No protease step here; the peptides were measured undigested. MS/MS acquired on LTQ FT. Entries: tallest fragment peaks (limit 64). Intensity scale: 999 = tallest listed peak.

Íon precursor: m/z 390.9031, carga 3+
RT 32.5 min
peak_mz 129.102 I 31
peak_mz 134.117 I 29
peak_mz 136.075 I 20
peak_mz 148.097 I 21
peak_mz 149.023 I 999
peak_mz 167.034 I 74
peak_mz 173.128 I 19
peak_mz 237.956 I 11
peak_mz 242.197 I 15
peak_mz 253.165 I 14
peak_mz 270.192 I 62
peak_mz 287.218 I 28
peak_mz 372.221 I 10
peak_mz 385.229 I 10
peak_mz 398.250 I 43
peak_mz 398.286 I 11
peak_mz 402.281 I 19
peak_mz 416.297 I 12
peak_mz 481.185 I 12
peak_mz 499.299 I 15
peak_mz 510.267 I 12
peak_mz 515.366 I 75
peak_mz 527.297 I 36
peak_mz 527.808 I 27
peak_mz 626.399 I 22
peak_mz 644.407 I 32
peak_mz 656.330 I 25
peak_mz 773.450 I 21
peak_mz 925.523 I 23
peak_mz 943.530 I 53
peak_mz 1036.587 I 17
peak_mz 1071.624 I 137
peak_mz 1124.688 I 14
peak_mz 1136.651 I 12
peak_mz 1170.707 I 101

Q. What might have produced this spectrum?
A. RLQEELRKV (99%)

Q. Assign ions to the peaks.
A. 242.20 a_2; 253.17 b_2-NH3; 270.19 b_2; 385.23 prec-NH3^3; 398.25 b_3; 398.29 internal-LRK; 402.28 y_3; 499.30 a_4; 510.27 b_4-NH3; 515.37 y_4; 527.30 b_4; 626.40 y_5-H2O; 644.41 y_5; 656.33 b_5; 773.45 y_6; 925.52 b_7; 1036.59 b_8-NH3

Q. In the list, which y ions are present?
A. y3, y4, y5 and y6.

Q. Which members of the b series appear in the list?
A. b2, b3, b4, b5 and b7.

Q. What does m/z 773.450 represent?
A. m/z 773.450 is assigned as y_6, that is, the last 6 residues (EELRKV), charge 1+.

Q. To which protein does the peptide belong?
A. Keratin, type II cytoskeletal 80 (KRT80, Q6KB66), residues 138 to 146.